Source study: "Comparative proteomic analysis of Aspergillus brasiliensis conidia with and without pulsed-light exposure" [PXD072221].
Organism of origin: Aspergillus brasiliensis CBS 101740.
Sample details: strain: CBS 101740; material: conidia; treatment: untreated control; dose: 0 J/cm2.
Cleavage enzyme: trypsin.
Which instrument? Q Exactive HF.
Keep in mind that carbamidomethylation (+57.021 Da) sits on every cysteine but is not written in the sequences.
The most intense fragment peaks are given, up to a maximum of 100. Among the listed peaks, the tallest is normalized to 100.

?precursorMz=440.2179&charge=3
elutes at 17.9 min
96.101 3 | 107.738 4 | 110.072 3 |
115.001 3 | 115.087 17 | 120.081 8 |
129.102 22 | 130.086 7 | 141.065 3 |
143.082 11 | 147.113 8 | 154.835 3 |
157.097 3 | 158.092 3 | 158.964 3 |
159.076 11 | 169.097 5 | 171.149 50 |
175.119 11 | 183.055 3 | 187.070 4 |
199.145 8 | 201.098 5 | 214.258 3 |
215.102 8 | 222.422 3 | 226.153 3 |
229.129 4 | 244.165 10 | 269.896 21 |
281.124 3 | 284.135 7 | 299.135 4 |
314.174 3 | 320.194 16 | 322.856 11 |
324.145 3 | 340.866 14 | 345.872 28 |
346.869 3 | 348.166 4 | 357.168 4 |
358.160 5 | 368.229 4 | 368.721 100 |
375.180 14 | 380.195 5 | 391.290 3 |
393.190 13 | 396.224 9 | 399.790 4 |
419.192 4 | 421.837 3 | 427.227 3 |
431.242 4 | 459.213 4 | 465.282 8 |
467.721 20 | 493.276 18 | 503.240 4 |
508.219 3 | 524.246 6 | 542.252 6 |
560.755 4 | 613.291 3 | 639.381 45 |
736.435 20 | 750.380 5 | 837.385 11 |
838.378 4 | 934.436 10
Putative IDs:
1) VVDAPSNKDW(+31.99)R, probability 0.90
Modified residues: dioxidation on W10; Chemical formula: C56H87N17O20; Share of listed intensity explained: 25%; Cleavages seen: 7 of 10; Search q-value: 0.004; Species: Aspergillus brasiliensis; Measured neutral mass: 1317.632 Da; Order not fixed by the main ion series: S6-K8
Peak labels:
mz,ion
175.119,y1
393.190,y2
508.219,y3
837.385,y6
419.192,y6++
934.436,y7
467.721,y7++
503.240,y8++
560.755,y9++
199.145,b2
314.174,b3
158.092,y1-NH3
375.180,y2-H2O
459.213,y7-NH3++
171.149,a2
281.124,int(PSN-H2O)
299.135,int(PSN)